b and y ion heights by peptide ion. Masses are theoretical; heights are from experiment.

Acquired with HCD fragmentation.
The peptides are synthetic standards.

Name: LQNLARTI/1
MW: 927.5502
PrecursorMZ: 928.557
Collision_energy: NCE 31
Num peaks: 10
242.150 221 b2
356.193 402 b3
389.251 66 y3
460.288 36 y4
469.277 117 b4
540.314 54 b5
573.372 68 y5
696.415 316 b6
797.463 109 b7
815.473 999 y7

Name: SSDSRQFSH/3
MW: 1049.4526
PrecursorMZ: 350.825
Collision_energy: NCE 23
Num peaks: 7
156.077 537 y1
175.071 139 b2
243.109 72 y2
381.188 466 y6++
438.702 999 y7++
482.218 970 y8++
808.358 87 b7

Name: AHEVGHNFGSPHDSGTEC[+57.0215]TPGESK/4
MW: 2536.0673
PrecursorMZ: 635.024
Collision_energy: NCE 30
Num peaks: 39
147.113 67 y1
209.103 306 b2
234.145 115 y2
259.134 88 y5++
316.151 104 b6++
338.146 105 b3
363.187 22 y3
373.172 161 b7++
389.674 35 y7++
420.209 53 y4
424.195 32 b12+++
437.214 33 b4
446.707 33 b8++
462.538 174 b13+++
491.548 38 b14+++
494.236 53 b5
510.555 33 b15+++
517.262 527 y5
518.733 28 b10++
544.238 66 b16+++
567.260 38 b11++
587.252 84 b17+++
618.309 120 y6
635.789 999 b12++
693.303 44 b13++
751.315 59 y14++
765.329 87 b15++
776.998 91 y22+++
778.340 149 y7
815.853 44 b16++
823.342 105 y16++
880.375 70 b17++
896.876 57 y17++
907.383 69 y8
960.390 36 b18++
1008.430 35 y9
1065.452 56 y10
1152.472 50 b22++
1152.484 50 y11

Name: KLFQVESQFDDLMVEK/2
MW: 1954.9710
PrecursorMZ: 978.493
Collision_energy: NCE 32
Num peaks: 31
147.113 850 y1
242.186 312 b2
276.155 657 y2
375.224 939 y3
389.255 358 b3
480.761 95 b8++
506.264 769 y4
517.313 135 b4
611.809 93 b10++
616.382 572 b5
619.348 742 y5
669.322 585 b11++
725.864 200 b12++
734.375 655 y6
745.424 428 b6
832.456 228 b7
849.402 330 y7
914.445 76 y15++
960.515 651 b8
996.471 432 y8
1124.529 107 y9
1211.561 751 y10
1222.610 384 b10
1337.637 999 b11
1340.604 868 y11
1439.672 631 y12
1450.721 457 b12
1567.731 204 y13
1581.762 417 b13
1714.799 224 y14
1827.883 158 y15

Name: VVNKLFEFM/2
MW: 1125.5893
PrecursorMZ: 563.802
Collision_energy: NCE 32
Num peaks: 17
150.058 846 y1
199.144 525 b2
297.127 794 y2
313.187 96 b3
415.742 40 b7++
426.169 31 y3
441.282 129 b4
489.276 32 b8++
554.366 232 b5
573.238 30 y4
686.322 39 y5
701.434 195 b6
814.417 161 y6
830.477 549 b7
928.460 999 y7
977.545 107 b8
1027.528 307 y8

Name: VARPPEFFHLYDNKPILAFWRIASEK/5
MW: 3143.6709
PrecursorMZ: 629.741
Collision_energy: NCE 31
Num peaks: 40
147.113 302 y1
171.113 141 b2
261.163 158 b5++
276.155 49 y2
325.685 50 b6++
327.214 123 b3
363.187 79 y3
399.219 59 b7++
434.225 49 y4
477.610 458 y12+++
518.782 77 y8++
520.308 48 y13+++
541.283 363 b9++
547.309 90 y5
554.301 184 y9++
558.323 101 y14+++
597.825 290 b10++
604.646 114 b15+++
610.843 601 y10++
642.340 78 b16+++
650.362 191 b6
651.019 44 y16+++
667.385 304 y11++
679.356 130 b11++
688.714 68 y17+++
715.911 999 y12++
734.400 122 y18+++
736.870 434 b12++
793.891 186 b13++
797.430 149 b7
832.446 82 y20+++
857.939 174 b14++
889.489 90 y7
944.499 188 b8
976.025 55 y16++
1036.557 67 y8
1081.558 59 b9
1107.595 72 y9
1220.679 78 y10
1221.641 65 b20++

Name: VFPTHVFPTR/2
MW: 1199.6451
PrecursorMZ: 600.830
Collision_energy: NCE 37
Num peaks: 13
175.119 554 y1
247.144 133 b2
373.219 374 y3
378.711 912 y6++
429.235 259 y7++
477.761 289 y8++
520.288 999 y4
551.296 33 y9++
582.303 178 b5
619.356 979 y5
756.415 415 y6
857.463 326 y7
954.516 966 y8

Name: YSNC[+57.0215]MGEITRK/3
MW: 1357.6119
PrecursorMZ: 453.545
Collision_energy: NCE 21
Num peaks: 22
147.113 15 y1
202.634 4 y3++
251.103 122 b2
259.176 44 y4++
303.214 4 y2
323.698 9 y5++
352.208 23 y6++
365.146 6 b3
404.262 50 y3
417.729 27 y7++
497.744 85 y8++
517.346 54 y4
525.176 36 b4
554.766 631 y9++
598.282 999 y10++
646.388 15 y5
656.217 7 b5
703.410 55 y6
713.238 10 b6
834.450 19 y7
842.281 13 b7
994.481 6 y8

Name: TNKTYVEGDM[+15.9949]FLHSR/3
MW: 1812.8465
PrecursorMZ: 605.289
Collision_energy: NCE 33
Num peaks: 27
175.119 391 y1
200.109 150 y3++
216.098 297 b2
256.651 90 y4++
262.151 472 y2
330.185 80 y5++
344.193 163 b3
399.210 999 y3
403.703 220 y6++
445.241 187 b4
489.727 318 y8++
504.735 91 b9++
512.294 651 y4
554.248 357 y9++
603.782 375 y10++
608.304 166 b5
659.362 546 y5
685.314 248 y11++
707.372 108 b6
799.885 189 y13++
806.398 149 y6
820.375 84 b14++
921.425 94 y7
978.446 409 y8
1008.463 166 b9
1107.489 347 y9
1206.557 74 y10

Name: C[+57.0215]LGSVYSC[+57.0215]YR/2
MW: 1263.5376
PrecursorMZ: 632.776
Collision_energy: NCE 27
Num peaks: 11
175.119 72 y1
274.122 213 b2
331.143 59 b3
418.175 50 b4
496.219 52 y8++
498.213 34 y3
585.245 169 y4
748.308 405 y5
847.377 244 y6
934.409 180 y7
991.430 999 y8

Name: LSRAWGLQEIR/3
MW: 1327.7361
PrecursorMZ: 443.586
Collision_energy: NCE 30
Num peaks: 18
175.119 286 y1
201.123 107 b2
273.156 50 y4++
288.203 420 y2
307.674 26 b5++
336.185 93 b6++
357.224 49 b3
392.727 47 b7++
417.246 461 y3
428.262 40 b4
545.304 999 y4
564.817 87 y9++
608.333 662 y10++
614.341 133 b5
658.388 88 y5
671.362 965 b6
715.410 142 y6
784.446 234 b7

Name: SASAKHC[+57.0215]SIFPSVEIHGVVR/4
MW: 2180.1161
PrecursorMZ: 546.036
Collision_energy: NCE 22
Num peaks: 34
159.076 205 b2
175.119 33 y1
284.172 105 y5++
340.714 152 y6++
364.877 132 y10+++
371.669 43 b7++
413.900 168 y11+++
415.185 139 b8++
430.277 139 y4
445.241 36 b5
458.227 36 b13+++
471.727 325 b9++
498.285 45 y9++
533.949 190 y14+++
567.336 124 y5
579.635 50 y15+++
582.299 39 b6
584.623 147 b16+++
620.346 489 y11++
622.333 74 y16+++
646.012 147 y17+++
669.675 66 b19+++
675.023 999 y18+++
676.888 149 y12++
686.838 69 b13++
698.702 84 y19+++
720.404 120 y13++
742.330 40 b7
751.359 199 b14++
800.419 38 y14++
807.901 59 b15++
809.463 38 y7
942.446 38 b9
1089.515 42 b10